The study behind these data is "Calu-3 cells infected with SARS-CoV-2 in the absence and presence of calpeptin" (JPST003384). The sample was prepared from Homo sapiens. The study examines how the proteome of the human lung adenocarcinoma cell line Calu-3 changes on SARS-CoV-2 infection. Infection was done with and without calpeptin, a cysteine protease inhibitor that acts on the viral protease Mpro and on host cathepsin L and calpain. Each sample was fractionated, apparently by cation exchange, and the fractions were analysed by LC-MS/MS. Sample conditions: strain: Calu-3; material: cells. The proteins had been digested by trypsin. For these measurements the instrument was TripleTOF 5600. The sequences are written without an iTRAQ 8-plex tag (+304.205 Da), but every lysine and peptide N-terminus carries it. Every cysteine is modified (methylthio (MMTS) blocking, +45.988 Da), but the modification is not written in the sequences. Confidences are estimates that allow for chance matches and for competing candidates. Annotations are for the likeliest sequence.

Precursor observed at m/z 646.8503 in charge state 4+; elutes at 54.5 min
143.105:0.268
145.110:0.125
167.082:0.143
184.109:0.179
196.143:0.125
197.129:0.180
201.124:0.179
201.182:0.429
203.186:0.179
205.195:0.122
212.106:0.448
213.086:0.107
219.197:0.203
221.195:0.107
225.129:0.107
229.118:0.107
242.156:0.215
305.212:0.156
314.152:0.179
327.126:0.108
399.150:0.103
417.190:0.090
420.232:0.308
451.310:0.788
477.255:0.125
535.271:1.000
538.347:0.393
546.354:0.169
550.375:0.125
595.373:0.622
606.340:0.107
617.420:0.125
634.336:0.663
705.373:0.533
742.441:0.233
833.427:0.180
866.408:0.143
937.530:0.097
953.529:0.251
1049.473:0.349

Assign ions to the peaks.
y1 = 451.310; y2 = 538.347; y3 = 595.373; y4 = 742.441; y6 = 953.529; b1 = 420.232; b2 = 535.271; b3 = 634.336; b4 = 705.373; b5 = 833.427; a3 = 606.340; int DL-28 = 201.124; int DP = 213.086; int DL = 229.118; cleaved tag = 305.212

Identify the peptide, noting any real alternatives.
DDVAQTDLLQIDPNFGSK - 0.99

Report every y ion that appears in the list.
y1, y2, y3, y4 and y6.

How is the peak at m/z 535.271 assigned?
The peak at m/z 535.271 is b2: the first 2 residues (DD), charge 1+.

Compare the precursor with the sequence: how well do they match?
The error is +3.1 ppm relative to the theoretical m/z of 646.8483.